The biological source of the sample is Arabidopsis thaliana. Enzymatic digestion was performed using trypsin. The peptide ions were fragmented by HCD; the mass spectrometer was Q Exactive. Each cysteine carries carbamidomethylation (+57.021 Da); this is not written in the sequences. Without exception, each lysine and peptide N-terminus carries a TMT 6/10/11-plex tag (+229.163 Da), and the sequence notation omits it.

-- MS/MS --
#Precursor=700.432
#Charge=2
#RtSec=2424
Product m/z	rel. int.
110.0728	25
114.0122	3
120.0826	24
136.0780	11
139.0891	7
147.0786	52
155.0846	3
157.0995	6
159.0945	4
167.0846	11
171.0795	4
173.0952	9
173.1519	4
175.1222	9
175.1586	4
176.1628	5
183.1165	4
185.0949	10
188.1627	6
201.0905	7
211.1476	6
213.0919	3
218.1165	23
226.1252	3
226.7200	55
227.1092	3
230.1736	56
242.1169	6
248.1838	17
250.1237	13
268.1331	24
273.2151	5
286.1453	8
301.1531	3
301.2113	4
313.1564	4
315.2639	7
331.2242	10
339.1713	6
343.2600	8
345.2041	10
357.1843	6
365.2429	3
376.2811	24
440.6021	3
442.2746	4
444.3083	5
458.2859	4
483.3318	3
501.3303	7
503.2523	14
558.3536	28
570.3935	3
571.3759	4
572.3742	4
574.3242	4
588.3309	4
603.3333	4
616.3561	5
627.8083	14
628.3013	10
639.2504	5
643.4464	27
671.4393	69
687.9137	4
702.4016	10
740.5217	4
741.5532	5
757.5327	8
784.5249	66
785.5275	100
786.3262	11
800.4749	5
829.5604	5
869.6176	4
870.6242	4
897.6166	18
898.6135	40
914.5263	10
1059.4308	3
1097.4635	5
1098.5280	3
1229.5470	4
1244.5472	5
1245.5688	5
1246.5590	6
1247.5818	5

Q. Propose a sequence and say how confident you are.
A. TLGGILLPSTAQ
Match probability: 99%

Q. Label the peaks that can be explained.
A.
m/z 147.0786: y1
m/z 201.0905: y2-NH3
m/z 218.1165: y2
m/z 230.1736: cleaved tag
m/z 268.1331: int(PST-H2O)
m/z 286.1453: int(PST)
m/z 301.1531: y3-H2O
m/z 331.2242: b1
m/z 357.1843: int(PSTA)
m/z 444.3083: b2
m/z 501.3303: b3
m/z 503.2523: y5
m/z 558.3536: b4
m/z 643.4464: a5
m/z 671.4393: b5
m/z 784.5249: b6
m/z 869.6176: a7
m/z 870.6242: a7 isotope
m/z 897.6166: b7

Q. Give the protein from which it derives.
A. 20 kDa chaperonin, chloroplastic (CPN20, O65282), residues 80 to 91.

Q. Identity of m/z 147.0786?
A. The annotation at m/z 147.0786 is y1, which stands for the last residue (Q), charge 1+.

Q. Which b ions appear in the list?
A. b1, b2, b3, b4, b5, b6 and b7.

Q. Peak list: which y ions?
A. y1, y2 and y5.